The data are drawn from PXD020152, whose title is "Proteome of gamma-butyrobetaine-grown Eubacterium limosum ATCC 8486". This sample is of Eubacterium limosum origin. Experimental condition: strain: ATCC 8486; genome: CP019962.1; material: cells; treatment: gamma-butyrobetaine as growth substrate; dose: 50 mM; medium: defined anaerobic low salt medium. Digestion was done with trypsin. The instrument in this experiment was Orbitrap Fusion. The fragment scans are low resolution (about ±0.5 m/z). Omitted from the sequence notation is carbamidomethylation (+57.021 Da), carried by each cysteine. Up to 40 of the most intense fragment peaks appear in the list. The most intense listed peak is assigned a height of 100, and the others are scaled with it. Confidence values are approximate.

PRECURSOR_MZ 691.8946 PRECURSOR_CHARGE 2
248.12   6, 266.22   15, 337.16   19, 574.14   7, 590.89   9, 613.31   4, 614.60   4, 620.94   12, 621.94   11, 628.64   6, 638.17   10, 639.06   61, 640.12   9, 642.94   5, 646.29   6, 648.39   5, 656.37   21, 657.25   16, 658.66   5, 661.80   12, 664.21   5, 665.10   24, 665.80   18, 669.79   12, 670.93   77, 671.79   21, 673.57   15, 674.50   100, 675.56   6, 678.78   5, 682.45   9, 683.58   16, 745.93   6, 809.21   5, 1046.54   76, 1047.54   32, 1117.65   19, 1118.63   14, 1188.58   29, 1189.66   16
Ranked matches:
  GHAAPVLYATLAAK: fairly high, 90%
Modified residues: none
Elemental formula: C64H103N17O17
Theoretical neutral mass: 1381.7718 Da
Precursor mass error: +2.1 ppm
Backbone bonds with an ion: 5 of 13
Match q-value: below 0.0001
Neutral mass: 1381.775 Da
Order not shown by the fragments: G1-H2, P5-L7, A9-K14
Assignments:
1046.54 y10
1117.65 y11
1188.58 y12
266.22 b3
337.16 b4
646.29 b7
809.21 b8
248.12 b3-H2O
1047.54 y10 13C
1118.63 y11 13C
1189.66 y12 13C